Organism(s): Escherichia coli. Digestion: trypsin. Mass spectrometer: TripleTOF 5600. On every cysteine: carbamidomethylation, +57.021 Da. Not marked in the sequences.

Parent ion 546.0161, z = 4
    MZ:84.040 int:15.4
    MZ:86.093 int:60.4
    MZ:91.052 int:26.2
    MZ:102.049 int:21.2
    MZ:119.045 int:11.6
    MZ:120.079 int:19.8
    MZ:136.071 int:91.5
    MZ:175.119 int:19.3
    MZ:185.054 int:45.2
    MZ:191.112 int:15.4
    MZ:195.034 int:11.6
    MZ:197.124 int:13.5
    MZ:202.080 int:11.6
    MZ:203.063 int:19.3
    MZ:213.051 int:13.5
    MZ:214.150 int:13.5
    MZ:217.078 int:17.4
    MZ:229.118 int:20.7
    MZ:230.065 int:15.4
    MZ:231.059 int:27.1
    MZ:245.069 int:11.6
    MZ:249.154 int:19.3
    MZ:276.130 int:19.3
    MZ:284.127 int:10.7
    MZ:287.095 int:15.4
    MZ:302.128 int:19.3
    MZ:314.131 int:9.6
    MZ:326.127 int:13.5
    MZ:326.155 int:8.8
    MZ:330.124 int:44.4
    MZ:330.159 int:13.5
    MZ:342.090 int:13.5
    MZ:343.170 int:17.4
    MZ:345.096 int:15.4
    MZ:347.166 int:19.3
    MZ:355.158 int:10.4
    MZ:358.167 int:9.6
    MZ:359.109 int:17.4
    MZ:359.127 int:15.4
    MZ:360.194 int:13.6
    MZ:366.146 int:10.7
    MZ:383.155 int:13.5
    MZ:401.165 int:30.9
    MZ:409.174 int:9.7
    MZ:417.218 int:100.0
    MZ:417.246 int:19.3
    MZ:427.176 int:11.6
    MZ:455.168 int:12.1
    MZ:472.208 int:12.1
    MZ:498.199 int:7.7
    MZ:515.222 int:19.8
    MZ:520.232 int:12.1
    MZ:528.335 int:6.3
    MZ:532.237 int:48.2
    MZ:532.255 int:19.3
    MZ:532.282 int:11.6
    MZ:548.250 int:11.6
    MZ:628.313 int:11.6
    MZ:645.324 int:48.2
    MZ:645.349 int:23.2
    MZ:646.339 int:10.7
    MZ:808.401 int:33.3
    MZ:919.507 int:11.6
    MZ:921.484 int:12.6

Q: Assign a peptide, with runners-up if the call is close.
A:
1) DDVAFQIINDELYLDGNAR [very high, 99%]

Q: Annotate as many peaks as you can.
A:
120.08: immonium F
175.12: y_1
203.06: a_2
213.05: b_2-H2O
231.06: b_2
287.10: internal-DGN
302.13: a_3
330.12: b_3
343.17: y_3-NH3
360.19: y_3
383.16: b_4-H2O
401.17: b_4
417.22: y_4
515.22: y_5-NH3
532.26: y_5
628.31: y_6-NH3
645.32: y_6
808.40: y_7
921.48: y_8